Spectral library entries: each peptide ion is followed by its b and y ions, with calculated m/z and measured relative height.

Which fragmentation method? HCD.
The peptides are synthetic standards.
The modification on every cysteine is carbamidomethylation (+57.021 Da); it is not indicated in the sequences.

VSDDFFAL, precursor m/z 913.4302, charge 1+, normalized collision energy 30
132.102 50 (y1), 187.108 350 (b2),
203.139 190 (y2), 302.135 230 (b3),
350.207 120 (y3), 417.162 999 (b4),
564.230 460 (b5), 711.298 190 (b6),
782.336 100 (b7)

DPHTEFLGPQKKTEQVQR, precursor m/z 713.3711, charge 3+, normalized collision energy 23
844.460 666 (y14++), 894.984 999 (y15++)

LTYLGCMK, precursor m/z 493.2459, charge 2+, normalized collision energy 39
147.113 250 (y1), 215.139 230 (b2),
278.153 450 (y2), 378.202 50 (b3),
386.180 40 (y6++), 438.184 300 (y3),
495.205 999 (y4), 608.289 619 (y5),
771.353 440 (y6), 872.400 210 (y7)

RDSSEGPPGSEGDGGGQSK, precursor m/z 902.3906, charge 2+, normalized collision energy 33
147.113 100 (y1), 234.145 400 (y2),
272.135 200 (b2), 419.225 200 (y4),
476.246 100 (y5), 533.268 999 (y6),
575.242 699 (b5), 632.263 599 (b6),
648.295 100 (y7), 705.316 300 (y8),
729.316 300 (b7), 883.390 200 (b9),
921.391 100 (y10), 970.422 200 (b10),
1075.465 200 (y12), 1099.465 400 (b11),
1156.487 100 (b12), 1172.518 300 (y13),
1229.539 300 (y14), 1271.513 699 (b13),
1442.578 100 (b16)

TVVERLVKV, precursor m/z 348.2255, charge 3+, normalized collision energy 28
118.086 70 (y1), 173.128 999 (y3++),
201.123 130 (b2), 246.181 130 (y2),
307.721 10 (y5++), 372.242 230 (y6++),
421.777 450 (y7++), 463.295 10 (b8++),
471.311 80 (y8++), 743.477 220 (y6),
842.546 50 (y7)

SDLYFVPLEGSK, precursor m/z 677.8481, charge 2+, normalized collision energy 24
203.066 90 (b2), 291.166 50 (y3),
316.150 689 (b3), 420.209 30 (y4),
479.214 220 (b4), 520.277 40 (y9++),
576.819 50 (y10++), 626.282 190 (b5),
630.346 949 (y6), 725.350 110 (b6),
729.414 559 (y7), 876.483 999 (y8),
1039.546 450 (y9), 1152.630 40 (y10)

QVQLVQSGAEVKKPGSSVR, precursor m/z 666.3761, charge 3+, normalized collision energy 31
175.119 110 (y1), 228.134 280 (b2),
356.193 130 (b3), 365.714 70 (y7++),
469.277 90 (b4), 479.296 50 (y9++),
505.273 30 (y5), 543.817 30 (y10++),
579.336 40 (y11++), 602.326 999 (y6),
607.846 130 (y12++), 651.362 500 (y13++),
715.392 699 (y14++), 730.421 270 (y7),
764.926 769 (y15++), 821.468 490 (y16++),
858.516 200 (y8), 885.497 410 (y17++),
957.584 70 (y9), 1086.627 40 (y10),
1214.685 60 (y12), 1301.717 90 (y13),
1429.776 50 (y14)

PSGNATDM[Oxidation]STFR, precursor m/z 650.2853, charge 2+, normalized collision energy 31
175.119 240 (y1), 185.092 539 (b2),
242.114 220 (b3), 322.187 70 (y2),
356.156 290 (b4), 423.235 130 (y3),
427.194 300 (b5), 510.267 240 (y4),
643.268 160 (b7), 657.302 390 (y5),
772.329 509 (y6), 873.377 819 (y7),
944.414 619 (y8), 1058.457 220 (y9),
1115.479 879 (y10), 1202.511 999 (y11)

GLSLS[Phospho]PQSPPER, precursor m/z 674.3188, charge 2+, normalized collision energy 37
171.113 280 (b2), 175.119 619 (y1),
258.145 250 (b3), 304.162 40 (y2),
401.214 140 (y3), 405.709 110 (y7++),
498.267 989 (y4), 585.299 819 (y5),
713.358 270 (y6), 810.410 999 (y7)

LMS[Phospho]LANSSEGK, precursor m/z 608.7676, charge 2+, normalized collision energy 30
147.113 130 (y1), 204.134 240 (y2),
245.132 330 (b2), 333.177 60 (y3),
412.130 160 (b3), 420.209 150 (y4),
507.241 270 (y5), 552.226 120 (y10++),
596.251 30 (b5), 621.284 619 (y6),
692.321 999 (y7), 805.405 330 (y8),
972.403 779 (y9), 1103.444 40 (y10)

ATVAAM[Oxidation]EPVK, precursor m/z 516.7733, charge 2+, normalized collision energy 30
147.113 110 (y1), 173.092 240 (b2),
246.181 10 (y2), 272.160 80 (b3),
343.198 40 (b4), 343.234 140 (y3),
345.678 30 (y6++), 381.197 40 (y7++),
430.731 140 (y8++), 472.277 50 (y4),
481.255 10 (y9++), 619.312 130 (y5),
690.349 549 (y6), 761.386 999 (y7),
860.455 390 (y8), 961.502 20 (y9)

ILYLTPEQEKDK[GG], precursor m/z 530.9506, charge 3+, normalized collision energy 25
227.175 649 (b2), 261.156 60 (y1),
376.183 40 (y2), 381.193 20 (y5++),
390.239 230 (b3), 494.241 999 (y7++),
503.323 50 (b4), 504.278 60 (y3),
544.765 819 (y8++), 601.307 110 (y9++),
604.370 50 (b5), 633.320 90 (y4),
682.838 599 (y10++), 739.380 150 (y11++),
761.379 80 (y5), 890.421 40 (y6),
987.474 420 (y7), 1088.522 120 (y8)